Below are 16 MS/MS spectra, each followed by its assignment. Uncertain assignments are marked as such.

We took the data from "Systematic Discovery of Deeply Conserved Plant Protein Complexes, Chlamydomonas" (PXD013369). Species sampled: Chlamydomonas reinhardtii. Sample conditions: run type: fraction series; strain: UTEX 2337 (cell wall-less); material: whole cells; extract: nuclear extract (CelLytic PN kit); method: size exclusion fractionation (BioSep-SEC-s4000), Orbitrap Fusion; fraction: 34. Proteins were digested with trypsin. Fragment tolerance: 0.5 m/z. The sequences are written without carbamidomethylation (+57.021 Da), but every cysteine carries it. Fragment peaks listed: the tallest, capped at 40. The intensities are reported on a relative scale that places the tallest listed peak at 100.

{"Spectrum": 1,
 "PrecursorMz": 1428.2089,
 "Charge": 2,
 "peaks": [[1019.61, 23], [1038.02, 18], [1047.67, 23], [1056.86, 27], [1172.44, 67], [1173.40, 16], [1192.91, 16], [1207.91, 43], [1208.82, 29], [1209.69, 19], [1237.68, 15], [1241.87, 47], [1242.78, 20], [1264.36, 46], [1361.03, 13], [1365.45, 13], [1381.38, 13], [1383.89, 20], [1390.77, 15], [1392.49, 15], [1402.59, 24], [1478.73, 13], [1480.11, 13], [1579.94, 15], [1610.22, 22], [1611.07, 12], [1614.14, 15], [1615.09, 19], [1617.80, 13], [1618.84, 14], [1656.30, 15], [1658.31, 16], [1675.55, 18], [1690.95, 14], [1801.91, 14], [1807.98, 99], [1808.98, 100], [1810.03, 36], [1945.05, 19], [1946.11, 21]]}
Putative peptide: VLDALPTEAHPMTQLSMGIMALQSGSR at M+1
ID confidence: probable
Annotated peaks: {"y17 isotope": 1808.98, "y17": 1807.98, "y22++": 1172.44, "y24++": 1264.36, "y10": 1019.61, "b10": 1047.67, "y18 isotope": 1946.11, "y18": 1945.05, "y12": 1237.68, "y15": 1579.94, "b15 isotope": 1618.84, "y14": 1478.73, "b15": 1617.80}

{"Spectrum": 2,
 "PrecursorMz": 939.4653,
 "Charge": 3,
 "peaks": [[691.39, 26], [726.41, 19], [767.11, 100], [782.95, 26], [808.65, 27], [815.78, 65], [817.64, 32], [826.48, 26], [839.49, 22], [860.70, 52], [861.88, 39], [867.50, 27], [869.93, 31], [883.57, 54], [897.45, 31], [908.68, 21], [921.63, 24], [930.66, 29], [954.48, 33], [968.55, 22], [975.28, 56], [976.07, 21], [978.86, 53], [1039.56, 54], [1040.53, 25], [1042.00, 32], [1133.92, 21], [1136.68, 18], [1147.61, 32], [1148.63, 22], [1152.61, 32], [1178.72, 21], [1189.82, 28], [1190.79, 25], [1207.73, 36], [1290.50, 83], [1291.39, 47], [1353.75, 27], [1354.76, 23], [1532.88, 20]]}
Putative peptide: HVAELMADPAAEVKPMVNQFEVHPR at M+1
ID confidence: possible
Annotated peaks: {"y23++": 1290.50, "y17++": 975.28, "y23+++": 860.70, "b8": 867.50, "y11": 1353.75, "y11 isotope": 1354.76, "a8": 839.49, "y20++": 1133.92}

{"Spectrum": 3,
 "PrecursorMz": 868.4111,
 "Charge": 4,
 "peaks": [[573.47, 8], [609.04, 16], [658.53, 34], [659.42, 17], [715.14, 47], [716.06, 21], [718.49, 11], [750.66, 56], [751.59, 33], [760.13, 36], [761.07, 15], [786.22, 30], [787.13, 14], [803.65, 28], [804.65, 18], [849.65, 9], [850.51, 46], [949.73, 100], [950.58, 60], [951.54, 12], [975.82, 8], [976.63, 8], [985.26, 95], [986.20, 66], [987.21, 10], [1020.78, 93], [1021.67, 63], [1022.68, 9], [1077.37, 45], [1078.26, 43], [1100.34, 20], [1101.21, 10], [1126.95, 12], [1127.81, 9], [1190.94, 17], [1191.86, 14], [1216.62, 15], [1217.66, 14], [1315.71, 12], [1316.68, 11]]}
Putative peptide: AVIDDGFAEVAGAVLAAYESGELAAAMAQ[Deamidated]GHDGYK at M+2
ID confidence: possible
Not ruled out: AVIDDGFAEVAGAVLAAYESGELAAAMAQGHDGYK at M+3, unlikely
The 1 Da shift has two readings: isotope or deamidation.
Annotated peaks (top candidate): {"y18++": 949.73, "y19++": 985.26, "y20++": 1020.78, "y21++": 1077.37, "b17++": 786.22, "y33+++": 1100.34, "y24++": 1190.94, "b13++": 609.04, "b13": 1216.62, "b13 isotope": 1217.66, "b14": 1315.71, "y22++": 1126.95, "b7": 718.49, "b14 isotope": 1316.68, "y19-H2O++": 976.63, "b12++ or y17-H2O+++": 573.47, "b20++": 975.82}

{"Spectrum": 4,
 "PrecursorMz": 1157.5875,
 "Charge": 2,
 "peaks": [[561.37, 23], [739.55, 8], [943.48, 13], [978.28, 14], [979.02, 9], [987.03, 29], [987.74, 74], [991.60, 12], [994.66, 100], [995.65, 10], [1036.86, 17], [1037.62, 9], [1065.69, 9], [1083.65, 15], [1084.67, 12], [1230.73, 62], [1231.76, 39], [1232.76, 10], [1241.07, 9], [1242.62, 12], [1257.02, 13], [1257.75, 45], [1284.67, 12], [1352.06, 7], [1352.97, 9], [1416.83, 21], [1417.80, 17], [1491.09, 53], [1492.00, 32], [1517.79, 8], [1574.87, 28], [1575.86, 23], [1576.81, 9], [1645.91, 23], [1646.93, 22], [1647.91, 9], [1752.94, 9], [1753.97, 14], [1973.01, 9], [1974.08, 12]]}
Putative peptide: LQVPMVAGTWPAAWMLPTTDK at M+1
ID confidence: probable
Annotated peaks: {"y11": 1230.73, "y11 isotope": 1231.76, "y18++": 987.03, "y14": 1574.87, "y15": 1645.91, "y14 isotope": 1575.86, "y5": 561.37, "y15 isotope": 1646.93, "y12": 1416.83, "y19++": 1036.86, "y12 isotope": 1417.80, "b10": 1083.65, "y18-H2O++": 978.28, "b10 isotope": 1084.67, "y8": 991.60, "y18 isotope": 1974.08, "b16": 1752.94, "b10-H2O": 1065.69, "y18": 1973.01, "y13": 1517.79, "b7": 739.55}

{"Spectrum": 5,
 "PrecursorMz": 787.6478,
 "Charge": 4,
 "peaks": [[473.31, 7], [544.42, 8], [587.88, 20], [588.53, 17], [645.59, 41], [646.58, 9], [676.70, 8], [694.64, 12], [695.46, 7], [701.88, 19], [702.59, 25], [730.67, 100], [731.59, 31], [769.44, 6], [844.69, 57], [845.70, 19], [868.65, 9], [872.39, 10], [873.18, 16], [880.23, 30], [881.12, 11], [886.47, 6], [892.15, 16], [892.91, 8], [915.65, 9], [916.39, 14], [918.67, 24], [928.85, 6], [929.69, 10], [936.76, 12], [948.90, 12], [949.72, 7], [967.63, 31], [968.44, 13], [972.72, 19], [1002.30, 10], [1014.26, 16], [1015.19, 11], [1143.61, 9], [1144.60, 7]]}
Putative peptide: VFFPYTMSAVMLADLGLDPYRVDAAVAGR at M+2
ID confidence: probable
Annotated peaks: {"y14++": 730.67, "y16++": 844.69, "y12++": 645.59, "y27+++": 967.63, "y17++": 880.23, "y11++": 587.88, "y18++": 936.76, "y19++": 1002.30, "b16++": 872.39, "b10": 1143.61, "y6": 544.42, "b10 isotope": 1144.60, "b17++": 928.85, "b7": 886.47}

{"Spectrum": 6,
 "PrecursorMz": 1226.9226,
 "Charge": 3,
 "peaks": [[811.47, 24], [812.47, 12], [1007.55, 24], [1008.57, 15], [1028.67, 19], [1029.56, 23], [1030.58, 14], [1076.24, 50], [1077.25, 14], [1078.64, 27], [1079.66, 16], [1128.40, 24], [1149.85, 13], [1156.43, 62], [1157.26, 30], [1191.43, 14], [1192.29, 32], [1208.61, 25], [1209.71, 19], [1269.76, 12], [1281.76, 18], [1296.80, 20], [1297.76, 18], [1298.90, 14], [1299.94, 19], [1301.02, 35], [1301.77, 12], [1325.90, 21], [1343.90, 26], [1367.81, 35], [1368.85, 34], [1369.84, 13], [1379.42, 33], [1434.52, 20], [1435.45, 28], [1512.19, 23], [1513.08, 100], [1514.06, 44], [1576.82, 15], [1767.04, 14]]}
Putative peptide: RGESGPVQPAVAFAPN[Deamidated]GTAAQNTGGDPTPNCATGPAIK at M+1
ID confidence: unlikely
Not ruled out: RGESGPVQPAVAFAPNGTAAQNTGGDPTPNCATGPAIK at M+2, unlikely; RGESGPVQPAVAFAPNGTAAQN[Deamidated]TGGDPTPNCATGPAIK at M+1, unlikely
The 1 Da shift has two readings: isotope or deamidation.
Annotated peaks (top candidate): {"y24++": 1156.43, "y27++": 1301.02, "b14": 1367.81, "b14 isotope": 1368.85, "b11": 1078.64, "y12-H2O": 1208.61, "b8": 811.47, "b28++": 1325.90, "b13": 1296.80, "y30++": 1434.52, "y10": 1028.67, "b13 isotope": 1297.76, "b11 isotope": 1079.66, "b8 isotope": 812.47}

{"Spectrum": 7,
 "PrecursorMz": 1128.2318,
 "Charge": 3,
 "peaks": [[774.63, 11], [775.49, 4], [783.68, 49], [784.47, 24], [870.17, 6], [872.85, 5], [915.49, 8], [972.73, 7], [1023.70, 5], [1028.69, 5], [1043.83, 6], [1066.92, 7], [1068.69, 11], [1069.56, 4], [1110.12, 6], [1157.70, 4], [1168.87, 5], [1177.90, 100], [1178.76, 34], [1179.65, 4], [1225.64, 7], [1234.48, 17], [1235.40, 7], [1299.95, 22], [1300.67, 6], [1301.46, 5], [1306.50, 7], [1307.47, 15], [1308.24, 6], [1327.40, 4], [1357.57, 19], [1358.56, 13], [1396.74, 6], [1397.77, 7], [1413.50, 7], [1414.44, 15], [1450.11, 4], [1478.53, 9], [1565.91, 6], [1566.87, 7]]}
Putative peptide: ALELELDMLPQGQQARPHESPQALGNTAGPGR at M+1
ID confidence: likely
Not ruled out: ALELELDMLPQGQ[Deamidated]QARPHESPQALGNTAGPGR, unlikely
The 1 Da shift has two readings: isotope or deamidation.
Annotated peaks (top candidate): {"y23++": 1177.90, "y25++": 1299.95, "y26++": 1357.57, "y24++": 1234.48, "y28++": 1478.53, "b8": 915.49, "b14": 1566.87, "y19++": 972.73, "b9": 1028.69, "b24++": 1327.40}

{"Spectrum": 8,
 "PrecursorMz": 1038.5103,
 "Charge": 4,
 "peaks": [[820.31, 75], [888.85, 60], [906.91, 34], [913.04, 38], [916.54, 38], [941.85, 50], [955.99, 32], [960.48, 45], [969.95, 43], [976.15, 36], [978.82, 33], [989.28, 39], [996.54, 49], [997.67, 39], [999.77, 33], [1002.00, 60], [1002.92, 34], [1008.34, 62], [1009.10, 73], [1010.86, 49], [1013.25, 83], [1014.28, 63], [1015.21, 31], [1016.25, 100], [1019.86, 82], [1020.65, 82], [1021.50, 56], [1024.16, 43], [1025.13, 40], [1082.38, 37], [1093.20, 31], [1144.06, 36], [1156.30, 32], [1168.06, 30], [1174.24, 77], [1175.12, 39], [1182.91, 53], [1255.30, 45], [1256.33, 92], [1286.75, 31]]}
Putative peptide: CILNKPTPDQKVEDGEFEENEVYAVDIVVSSGEGKPR at M+3
ID confidence: unlikely
Not ruled out: CILNKPTPDQKVEDGEFEEN[Deamidated]EVYAVDIVVSSGEGKPR at M+2, unlikely
The 1 Da shift has two readings: isotope or deamidation.
Annotated peaks (top candidate): {"y9": 916.54, "b22++": 1286.75}

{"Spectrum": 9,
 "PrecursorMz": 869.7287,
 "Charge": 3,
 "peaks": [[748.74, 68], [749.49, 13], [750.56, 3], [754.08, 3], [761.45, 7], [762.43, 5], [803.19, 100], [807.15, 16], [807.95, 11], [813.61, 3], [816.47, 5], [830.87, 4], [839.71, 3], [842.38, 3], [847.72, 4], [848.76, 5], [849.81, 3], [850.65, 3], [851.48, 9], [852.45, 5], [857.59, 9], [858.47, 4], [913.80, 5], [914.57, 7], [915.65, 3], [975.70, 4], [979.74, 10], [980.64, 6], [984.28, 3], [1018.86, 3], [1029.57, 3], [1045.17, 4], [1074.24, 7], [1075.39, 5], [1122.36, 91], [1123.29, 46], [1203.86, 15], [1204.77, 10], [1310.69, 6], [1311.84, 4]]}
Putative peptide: AEYPGMMIVDYTLAHCVEDHVR at M+1
ID confidence: probable
Annotated peaks: {"y20+++": 803.19, "y9 or y19++": 1122.36, "y19+++": 748.74, "y20++": 1203.86, "y16++": 979.74, "y14++": 857.59, "y17++": 1045.17}

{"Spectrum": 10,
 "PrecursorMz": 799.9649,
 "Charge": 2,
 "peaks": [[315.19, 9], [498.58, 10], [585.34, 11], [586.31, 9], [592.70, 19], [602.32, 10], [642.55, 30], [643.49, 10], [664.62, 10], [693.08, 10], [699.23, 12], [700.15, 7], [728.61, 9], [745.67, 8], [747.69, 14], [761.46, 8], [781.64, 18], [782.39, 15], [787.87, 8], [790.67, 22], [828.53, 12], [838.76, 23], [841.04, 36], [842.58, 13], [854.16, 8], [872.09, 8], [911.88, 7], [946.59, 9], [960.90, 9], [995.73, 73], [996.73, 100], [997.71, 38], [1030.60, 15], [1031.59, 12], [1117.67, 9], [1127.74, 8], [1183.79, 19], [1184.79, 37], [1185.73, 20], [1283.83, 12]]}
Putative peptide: SNIVGMPAALLLNKR at M+2
ID confidence: unlikely
Not ruled out: SNIVGMPAALLLN[Deamidated]KR at M+1, unlikely
The 1 Da shift has two readings: isotope or deamidation.
Annotated peaks (top candidate): {"y9": 995.73, "y11++": 592.70, "y11": 1183.79, "b6-NH3": 585.34, "y9++": 498.58, "y5": 643.49, "b6": 602.32, "b3": 315.19}

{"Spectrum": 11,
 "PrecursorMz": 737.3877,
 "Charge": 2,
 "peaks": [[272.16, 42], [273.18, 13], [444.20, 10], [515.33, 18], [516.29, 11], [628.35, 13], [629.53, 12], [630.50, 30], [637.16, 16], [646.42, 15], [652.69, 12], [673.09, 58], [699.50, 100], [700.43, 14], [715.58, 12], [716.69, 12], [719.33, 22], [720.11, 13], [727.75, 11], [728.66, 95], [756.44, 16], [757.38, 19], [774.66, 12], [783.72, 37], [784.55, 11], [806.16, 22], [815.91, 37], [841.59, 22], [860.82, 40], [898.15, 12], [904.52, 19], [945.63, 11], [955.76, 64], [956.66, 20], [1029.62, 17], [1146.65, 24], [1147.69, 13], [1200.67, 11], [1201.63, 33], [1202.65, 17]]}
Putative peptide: NVIN[Deamidated]QFGALAGDPR at M+1
ID confidence: likely
Not ruled out: NVINQFGALAGDPR at M+2, unlikely
The 1 Da shift has two readings: isotope or deamidation.
Annotated peaks (top candidate): {"y7": 699.50, "y2": 272.16, "b12": 1201.63, "y12++": 630.50, "y11": 1146.65, "b7-NH3": 757.38, "y5": 515.33, "b10": 1029.62, "b12 isotope": 1202.65, "y8 or b7-H2O": 756.44, "y6": 628.35, "y11 isotope": 1147.69, "parent-H2O++": 727.75, "y4": 444.20}

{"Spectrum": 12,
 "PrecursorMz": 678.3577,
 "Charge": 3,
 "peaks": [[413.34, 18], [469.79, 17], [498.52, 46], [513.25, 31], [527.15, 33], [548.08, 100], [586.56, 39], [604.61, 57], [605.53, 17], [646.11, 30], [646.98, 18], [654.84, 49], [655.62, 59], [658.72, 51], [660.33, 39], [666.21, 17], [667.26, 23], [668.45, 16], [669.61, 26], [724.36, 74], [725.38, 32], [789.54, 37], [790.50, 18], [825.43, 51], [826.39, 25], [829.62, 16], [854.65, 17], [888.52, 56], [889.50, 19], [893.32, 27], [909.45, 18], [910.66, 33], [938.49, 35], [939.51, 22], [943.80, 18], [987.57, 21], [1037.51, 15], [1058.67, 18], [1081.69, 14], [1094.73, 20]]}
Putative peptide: VLLQAGRQEVITGMCGATK at M+1
ID confidence: confident
Annotated peaks: {"b10++": 548.08, "y7": 724.36, "b11++": 604.61, "y8": 825.43, "b12++": 654.84, "b9++": 498.52, "y9": 938.49, "y17++": 910.66, "y15+++": 527.15, "y7 isotope": 725.38, "b12-H2O++": 646.11, "b17++": 893.32, "y8 isotope": 826.39, "y6": 667.26, "y9 isotope": 939.51, "b10": 1094.73, "b18++": 943.80, "y8++": 413.34, "y9++": 469.79, "y10": 1037.51}

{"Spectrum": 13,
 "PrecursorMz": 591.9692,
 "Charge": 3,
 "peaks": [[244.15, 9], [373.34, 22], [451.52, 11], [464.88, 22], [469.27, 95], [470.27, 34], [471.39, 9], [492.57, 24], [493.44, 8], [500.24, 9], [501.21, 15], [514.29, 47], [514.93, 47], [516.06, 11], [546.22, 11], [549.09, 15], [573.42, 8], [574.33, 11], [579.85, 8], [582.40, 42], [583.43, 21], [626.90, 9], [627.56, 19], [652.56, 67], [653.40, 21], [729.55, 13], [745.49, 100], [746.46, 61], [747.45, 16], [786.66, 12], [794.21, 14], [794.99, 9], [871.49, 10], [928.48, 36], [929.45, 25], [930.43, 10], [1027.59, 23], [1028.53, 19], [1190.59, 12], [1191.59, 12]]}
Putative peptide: NAEWVAAEGVYLPQPK at M+2
ID confidence: confident
Annotated peaks: {"y6": 745.49, "y4": 469.27, "b12++": 652.56, "y6 isotope": 746.46, "b10++": 514.29, "y5": 582.40, "b9": 928.48, "y4 isotope": 470.27, "b9 isotope": 929.45, "b10": 1027.59, "b9++": 464.88, "y6++": 373.34, "y5 isotope": 583.43, "y12-H2O++": 627.56, "b4": 501.21, "y14++": 794.21, "y13++": 729.55, "b11": 1190.59, "b11 isotope": 1191.59, "y8++": 451.52, "b8": 871.49, "y2": 244.15}

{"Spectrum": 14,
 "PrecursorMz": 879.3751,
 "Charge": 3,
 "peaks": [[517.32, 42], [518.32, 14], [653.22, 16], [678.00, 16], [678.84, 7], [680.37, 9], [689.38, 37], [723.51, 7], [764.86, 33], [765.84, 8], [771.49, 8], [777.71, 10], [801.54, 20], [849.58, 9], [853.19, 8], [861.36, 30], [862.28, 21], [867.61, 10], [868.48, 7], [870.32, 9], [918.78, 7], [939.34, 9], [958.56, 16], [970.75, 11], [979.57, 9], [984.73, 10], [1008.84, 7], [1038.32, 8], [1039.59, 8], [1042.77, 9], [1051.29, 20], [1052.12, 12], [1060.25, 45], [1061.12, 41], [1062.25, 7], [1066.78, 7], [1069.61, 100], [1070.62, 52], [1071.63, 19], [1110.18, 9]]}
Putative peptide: GATTSSYTEYEFLM[Oxidation]DENYPLCK at M+1
ID confidence: likely
Annotated peaks: {"b18++": 1060.25, "y4": 517.32, "y4 isotope": 518.32, "y15++": 984.73, "y5": 680.37, "y8": 1038.32, "y11++": 723.51}

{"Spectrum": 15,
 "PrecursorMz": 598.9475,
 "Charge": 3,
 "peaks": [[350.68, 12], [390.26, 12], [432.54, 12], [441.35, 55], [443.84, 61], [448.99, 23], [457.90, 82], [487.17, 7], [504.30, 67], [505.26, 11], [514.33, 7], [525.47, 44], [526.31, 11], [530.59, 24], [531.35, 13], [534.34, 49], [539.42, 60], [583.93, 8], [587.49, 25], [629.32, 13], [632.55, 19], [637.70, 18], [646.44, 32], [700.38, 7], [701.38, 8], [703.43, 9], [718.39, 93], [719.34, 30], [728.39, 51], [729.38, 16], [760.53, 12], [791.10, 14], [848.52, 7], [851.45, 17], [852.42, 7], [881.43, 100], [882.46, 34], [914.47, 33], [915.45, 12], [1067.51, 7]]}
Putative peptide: VDKNGN[Deamidated]VWYDVNNTR
ID confidence: likely
Not ruled out: VDKN[Deamidated]GNVWYDVNNTR, unlikely
The doubt is over which residue is modified.
Annotated peaks (top candidate): {"y7": 881.43, "y6": 718.39, "b8++": 457.90, "y4": 504.30, "b9++": 539.42, "y7++": 441.35, "b7": 728.39, "y8++": 534.34, "y7 isotope": 882.46, "b8": 914.47, "b11++": 646.44, "y6 isotope": 719.34, "b8-H2O++": 448.99, "y10-H2O++": 632.55, "b7 isotope": 729.38, "y13++": 791.10, "b6": 629.32, "y3": 390.26, "b8 isotope": 915.45, "b13++": 760.53, "y4 isotope": 505.26, "b12++": 703.43, "y6-NH3": 701.38, "y9++": 583.93, "y8": 1067.51, "b5": 514.33, "y6-H2O": 700.38, "y4-NH3": 487.17, "y14++": 848.52}

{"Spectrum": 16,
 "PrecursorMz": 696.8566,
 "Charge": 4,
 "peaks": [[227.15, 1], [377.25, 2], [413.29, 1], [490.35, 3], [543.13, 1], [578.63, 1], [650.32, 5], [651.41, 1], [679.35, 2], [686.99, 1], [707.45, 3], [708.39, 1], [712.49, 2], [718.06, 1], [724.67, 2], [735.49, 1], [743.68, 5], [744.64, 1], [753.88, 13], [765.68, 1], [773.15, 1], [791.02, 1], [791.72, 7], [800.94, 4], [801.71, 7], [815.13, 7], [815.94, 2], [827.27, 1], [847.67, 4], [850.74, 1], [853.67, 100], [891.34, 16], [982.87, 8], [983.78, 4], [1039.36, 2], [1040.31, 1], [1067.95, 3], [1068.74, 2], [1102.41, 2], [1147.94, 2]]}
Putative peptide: ILDAISIDKDVDGFHPLNIGCLAMR at M+1
ID confidence: probable
Not ruled out: ILDAISIDKDVDGFHPLN[Deamidated]IGCLAMR, unlikely
The 1 Da shift has two readings: isotope or deamidation.
Annotated peaks (top candidate): {"b18++": 982.87, "y22+++": 815.13, "y5": 650.32, "y14++": 800.94, "y6": 707.45, "b20++": 1067.95, "y4": 490.35, "b21++": 1147.94, "y3": 377.25, "y6 isotope": 708.39, "y5 isotope": 651.41}